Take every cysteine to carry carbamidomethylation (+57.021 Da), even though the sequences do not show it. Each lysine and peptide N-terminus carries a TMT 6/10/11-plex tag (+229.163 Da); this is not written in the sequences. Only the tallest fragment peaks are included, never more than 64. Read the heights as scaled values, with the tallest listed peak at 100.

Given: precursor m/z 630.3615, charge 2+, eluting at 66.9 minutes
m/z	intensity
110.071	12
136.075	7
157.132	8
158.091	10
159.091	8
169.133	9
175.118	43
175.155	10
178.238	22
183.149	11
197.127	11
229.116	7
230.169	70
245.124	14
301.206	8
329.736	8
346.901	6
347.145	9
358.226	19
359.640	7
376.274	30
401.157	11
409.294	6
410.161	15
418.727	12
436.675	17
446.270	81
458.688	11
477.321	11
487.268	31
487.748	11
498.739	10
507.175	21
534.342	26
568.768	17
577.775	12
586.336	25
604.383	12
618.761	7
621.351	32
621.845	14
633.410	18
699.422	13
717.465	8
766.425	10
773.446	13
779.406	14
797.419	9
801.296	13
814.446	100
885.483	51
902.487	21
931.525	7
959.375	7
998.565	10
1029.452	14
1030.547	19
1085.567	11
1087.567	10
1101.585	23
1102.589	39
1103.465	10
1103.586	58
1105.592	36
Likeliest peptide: QEVIDAISR
ID confidence: almost certain, 99%
Elemental formula: C51[13C]4H95N14[15N]O18
Monoisotopic mass: 1258.7084 Da
Explained intensity: 45%
Backbone bonds with an ion: 8 of 8
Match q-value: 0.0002
Organism: Felis catus
Measured neutral mass: 1258.708 Da
Order taken from the database: none
Ion assignments: 158.091 is y1-NH3, 175.118 is y1, 230.169 is cleaved tag, 245.124 is y2-NH3, 358.226 is b1, 446.270 is y4, 487.268 is b2, 586.336 is b3, 621.351 is prec-H2O++, 621.845 is prec-NH3++, 699.422 is b4, 773.446 is y7, 797.419 is b5-NH3, 814.446 is b5, 885.483 is b6, 902.487 is y8, 998.565 is b7

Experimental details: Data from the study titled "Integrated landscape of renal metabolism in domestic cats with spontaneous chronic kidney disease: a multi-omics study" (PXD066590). The biological material was derived from Felis catus. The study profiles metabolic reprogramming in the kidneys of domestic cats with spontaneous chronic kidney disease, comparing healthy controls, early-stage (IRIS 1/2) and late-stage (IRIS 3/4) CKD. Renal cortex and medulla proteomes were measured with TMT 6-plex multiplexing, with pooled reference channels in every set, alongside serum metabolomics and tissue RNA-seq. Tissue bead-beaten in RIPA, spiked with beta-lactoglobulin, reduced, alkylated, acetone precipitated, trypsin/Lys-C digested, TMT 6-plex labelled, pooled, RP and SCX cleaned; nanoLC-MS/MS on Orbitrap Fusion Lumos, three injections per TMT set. Recorded for this sample: material: kidney cortex. Proteins were subjected to digestion with trypsin. The instrument in this experiment was Orbitrap Fusion Lumos.